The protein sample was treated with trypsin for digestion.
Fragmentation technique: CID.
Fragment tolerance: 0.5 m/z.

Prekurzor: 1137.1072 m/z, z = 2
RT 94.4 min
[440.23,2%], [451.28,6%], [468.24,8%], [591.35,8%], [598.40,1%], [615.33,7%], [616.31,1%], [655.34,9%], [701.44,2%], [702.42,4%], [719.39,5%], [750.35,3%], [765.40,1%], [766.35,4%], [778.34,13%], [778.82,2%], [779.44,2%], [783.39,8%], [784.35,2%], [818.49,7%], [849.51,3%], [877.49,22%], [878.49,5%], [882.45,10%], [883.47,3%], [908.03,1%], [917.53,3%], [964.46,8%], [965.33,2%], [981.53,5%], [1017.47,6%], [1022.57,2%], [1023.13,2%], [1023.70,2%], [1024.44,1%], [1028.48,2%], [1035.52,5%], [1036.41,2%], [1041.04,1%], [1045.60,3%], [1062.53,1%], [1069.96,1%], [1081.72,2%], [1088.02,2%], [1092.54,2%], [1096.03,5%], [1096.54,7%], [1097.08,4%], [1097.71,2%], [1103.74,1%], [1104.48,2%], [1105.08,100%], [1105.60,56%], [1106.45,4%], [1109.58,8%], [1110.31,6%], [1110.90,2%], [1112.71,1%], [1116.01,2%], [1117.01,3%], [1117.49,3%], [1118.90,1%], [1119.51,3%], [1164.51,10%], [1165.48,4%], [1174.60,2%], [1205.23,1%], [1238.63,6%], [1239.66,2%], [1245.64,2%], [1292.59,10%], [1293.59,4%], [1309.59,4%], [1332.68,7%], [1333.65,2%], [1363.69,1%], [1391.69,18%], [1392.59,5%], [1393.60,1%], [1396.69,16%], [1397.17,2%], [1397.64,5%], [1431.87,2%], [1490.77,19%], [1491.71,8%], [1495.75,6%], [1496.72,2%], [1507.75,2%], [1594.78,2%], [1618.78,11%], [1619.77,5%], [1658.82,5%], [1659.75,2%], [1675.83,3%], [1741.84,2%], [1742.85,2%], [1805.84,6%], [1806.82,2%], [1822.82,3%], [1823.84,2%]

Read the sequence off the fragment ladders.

Neutral precursor mass: 2272.200 Da, from m/z 1137.1072 at charge 2+.

y ions, from the C-terminus, starting at water plus a proton (19.018):
y1 451.28: +432.26 = K(+304.21)
y3 655.34: +204.06 = a gap that may be F + G, or G + M(+15.99) (this step gives no order)
y4 783.39: +128.05 = Q
y5 882.45: +99.06 = V
y6 981.53: +99.08 = V
y7 1109.58: +128.05 = Q
y8 1238.63: +129.05 = E
y9 1309.59: +70.96 = A
y10 1396.69: +87.10 = S
y11 1495.75: +99.06 = V
From the last y ion to the intact peptide (MH+): 777.46 = residues not identified by this step

b series, read from the N-terminus, beginning at a proton (1.007):
b1 468.24: +467.23 = Y with the terminal +304.21
b2 615.33: +147.09 = F
b3 778.34: +163.01 = Y
b4 877.49: +99.15 = V
b6 1035.52: +158.03 = a gap that may be A + S, or G + T (this step gives no order)
b7 1164.51: +128.99 = E
b8 1292.59: +128.08 = Q
b9 1391.69: +99.10 = V
b10 1490.77: +99.08 = V
b11 1618.78: +128.01 = Q
b12 1675.83: +57.05 = G
b13 1822.82: +146.99 = tentatively F, or M(+15.99)
Beyond the last b ion, up to the whole peptide (MH+, less water): 432.38 = K(+304.21)

That gives (tmtpro)-YFYVSAEQVVQG[gap 146.99]K(tmtpro); these steps do not settle the rest.

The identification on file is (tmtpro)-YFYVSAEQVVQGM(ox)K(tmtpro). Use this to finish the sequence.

146.99 Da is M(ox), whose residues add up to 147.035.
Total: 2272.206 Da calculated, 2272.200 Da from the precursor.

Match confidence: 99%
Annotation: {"877.49": "b4", "1490.77": "b10", "1391.69": "b9", "1396.69": "y10", "778.34": "b3", "1618.78": "b11", "1164.51": "b7", "1292.59": "b8", "882.45": "y5", "655.34": "y3", "468.24": "b1", "1491.71": "b10 M+1", "1109.58": "y7", "783.39": "y4", "615.33": "b2", "1495.75": "y11", "451.28": "y1", "1238.63": "y8", "1017.47": "b6-H2O", "1392.59": "b9 M+1", "981.53": "y6", "1619.77": "b11 M+1", "878.49": "b4 M+1", "1035.52": "b6", "1309.59": "y9", "766.35": "y4-NH3", "1293.59": "b8 M+1", "1165.48": "b7 M+1", "750.35": "a3", "1822.82": "b13", "883.47": "y5 M+1", "1675.83": "b12", "849.51": "a4", "1496.72": "y11 M+1", "784.35": "y4 M+1", "1239.66": "y8 M+1", "1823.84": "b13 M+1", "1036.41": "b6 M+1", "616.31": "b2 M+1"}